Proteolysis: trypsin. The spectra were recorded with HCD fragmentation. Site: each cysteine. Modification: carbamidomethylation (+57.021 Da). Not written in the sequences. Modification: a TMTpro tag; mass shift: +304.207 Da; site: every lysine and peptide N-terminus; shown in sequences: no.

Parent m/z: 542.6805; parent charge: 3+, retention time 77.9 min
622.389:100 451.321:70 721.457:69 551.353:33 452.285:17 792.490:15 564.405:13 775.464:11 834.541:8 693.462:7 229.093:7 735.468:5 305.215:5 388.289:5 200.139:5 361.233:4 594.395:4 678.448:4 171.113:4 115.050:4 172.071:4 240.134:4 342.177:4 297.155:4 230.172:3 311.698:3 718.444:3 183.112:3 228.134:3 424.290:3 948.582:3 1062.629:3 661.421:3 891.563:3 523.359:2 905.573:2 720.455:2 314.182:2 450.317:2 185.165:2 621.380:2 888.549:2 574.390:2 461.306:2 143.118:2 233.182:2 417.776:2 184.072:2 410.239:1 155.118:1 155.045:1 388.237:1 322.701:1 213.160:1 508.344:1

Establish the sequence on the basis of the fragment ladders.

Precursor m/z 542.6805, charge 3+, neutral mass 1625.020 Da.

From the C-terminus, the y series, with water plus one proton (19.018) as its origin:
y1 451.321: +432.303 = K(+304.21)
y2 564.405: +113.084 = L/I
y3 678.448: +114.043 = N
y4 735.468: +57.020 = G
y5 792.490: +57.022 = G
y6 905.573: +113.083 = L/I
From the end of the y ladder to the whole peptide (MH+): 720.45 = an unassigned stretch

b ions: N-terminus first, starting mass one proton (1.007):
b1 452.285: +451.278 = F with the terminal +304.21
b2 551.353: +99.068 = V
b3 622.389: +71.036 = A
b4 721.457: +99.068 = V
b5 834.541: +113.084 = L/I
b6 891.563: +57.022 = G
b7 948.582: +57.019 = G
b8 1062.629: +114.047 = N
Step from the last b ion to MH+ less water: 545.39 = tentatively K(+304.21) + L/I, order unknown

FVAVLGGNIK, calculated mass 1625.016 Da, is the peptide that was matched. The steps do not tell L from I, so the letters chosen there are not shown by the ladders.

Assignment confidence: secure, 99%
Fragment annotation: y1 = 451.321; y2 = 564.405; y3 = 678.448; y4 = 735.468; y5 = 792.490; y6 = 905.573; b1 = 452.285; b2 = 551.353; b3 = 622.389; b4 = 721.457; b5 = 834.541; b6 = 891.563; b7 = 948.582; b8 = 1062.629; y3-NH3 = 661.421; y4-NH3 = 718.444; y5-NH3 = 775.464; y5-NH3++ = 388.237; y6-NH3 = 888.549; a1 = 424.290; a2 = 523.359; a3 = 594.395; a4 = 693.462; internal GG = 115.050; internal VA-CO = 143.118; internal VA = 171.113; internal GN = 172.071; internal VL-CO = 185.165; internal NI-CO = 200.139; internal VL = 213.160; internal NI = 228.134; internal GGN = 229.093; internal LGGN = 342.177; whole tag = 305.215